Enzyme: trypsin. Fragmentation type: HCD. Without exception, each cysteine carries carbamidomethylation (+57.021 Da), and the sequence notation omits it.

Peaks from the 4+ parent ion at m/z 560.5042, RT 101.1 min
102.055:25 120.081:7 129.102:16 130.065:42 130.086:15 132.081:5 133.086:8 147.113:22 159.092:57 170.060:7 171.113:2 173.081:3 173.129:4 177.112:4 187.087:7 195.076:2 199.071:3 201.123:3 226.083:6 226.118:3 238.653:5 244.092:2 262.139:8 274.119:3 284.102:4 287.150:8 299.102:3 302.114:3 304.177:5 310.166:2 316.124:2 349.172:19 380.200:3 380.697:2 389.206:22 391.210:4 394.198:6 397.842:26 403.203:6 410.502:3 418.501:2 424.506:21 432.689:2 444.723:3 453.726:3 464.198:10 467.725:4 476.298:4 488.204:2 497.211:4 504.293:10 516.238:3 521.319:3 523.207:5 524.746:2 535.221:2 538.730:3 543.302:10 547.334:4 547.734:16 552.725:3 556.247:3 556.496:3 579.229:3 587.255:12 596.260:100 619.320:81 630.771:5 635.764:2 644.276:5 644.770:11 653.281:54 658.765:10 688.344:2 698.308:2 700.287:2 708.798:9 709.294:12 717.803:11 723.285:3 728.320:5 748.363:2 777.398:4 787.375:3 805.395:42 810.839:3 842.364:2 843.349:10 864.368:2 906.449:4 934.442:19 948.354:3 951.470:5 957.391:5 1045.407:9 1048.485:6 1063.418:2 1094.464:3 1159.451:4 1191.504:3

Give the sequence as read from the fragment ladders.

Taking the precursor at m/z 560.5042 with its charge of 4+, we get a neutral mass of 2237.988 Da.

Beginning at water plus a proton (19.018), read the y ions from the C-terminus:
y1 147.113: +128.095 = K
y2 262.139: +115.026 = D
y3 349.172: +87.033 = S
y4 464.198: +115.026 = D
y5 579.229: +115.031 = D
y7 864.368: +285.139 = possibly E + R, or V + W (order not shown)
y9 1094.464: +230.096 = possibly E + T, or M + V (order not shown)
y10 1191.504: +97.040 = P
Going from the last y ion to the whole peptide (MH+): 1047.49 = a stretch of undetermined residues

Starting from a proton (1.007), the b series reads from the N-terminus:
b2 304.177: +303.170 = possibly F + R (order not shown)
b3 391.210: +87.033 = S
b4 504.293: +113.083 = L/I
b5 619.320: +115.027 = D
b6 805.395: +186.075 = W
b7 934.442: +129.047 = E
b8 1048.485: +114.043 = N

That gives (303.170 Da)SLDWENP(230.096 Da)(285.139 Da)DDSDK; these steps do not settle the rest. Read L as L or I.

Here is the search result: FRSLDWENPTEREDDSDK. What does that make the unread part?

303.170: FR, 303.170 by calculation
230.096: TE, 230.090 by calculation
285.139: RE, 285.144 by calculation
Peptide mass: 2237.983 Da (calculated).

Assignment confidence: confident, 99%
Explained peaks:
147.113 y1
262.139 y2
349.172 y3
464.198 y4
579.229 y5
864.368 y7
432.689 y7^2+
497.211 y8^2+
1094.464 y9
547.734 y9^2+
1191.504 y10
596.260 y10^2+
397.842 y10^3+
653.281 y11^2+
717.803 y12^2+
810.839 y13^2+
304.177 b2
391.210 b3
504.293 b4
619.320 b5
310.166 b5^2+
805.395 b6
403.203 b6^2+
934.442 b7
467.725 b7^2+
1048.485 b8
524.746 b8^2+
129.102 y1-18
130.086 y1-17
488.204 y8-18^2+
538.730 y9-18^2+
587.255 y10-18^2+
644.276 y11-18^2+
644.770 y11-17^2+
708.798 y12-18^2+
709.294 y12-17^2+
287.150 b2-17
394.198 b6-18^2+
516.238 b8-17^2+
476.298 a4
906.449 a7
556.247 precursor-17^4+
173.129 SL-28 internal
201.123 SL internal
226.083 EN-18 internal
244.092 EN internal
274.119 DW-28 internal
302.114 DW internal
728.320 PTERED internal
102.055 E immonium
120.081 F immonium
159.092 W immonium
556.496 precursor-17^4+ isotope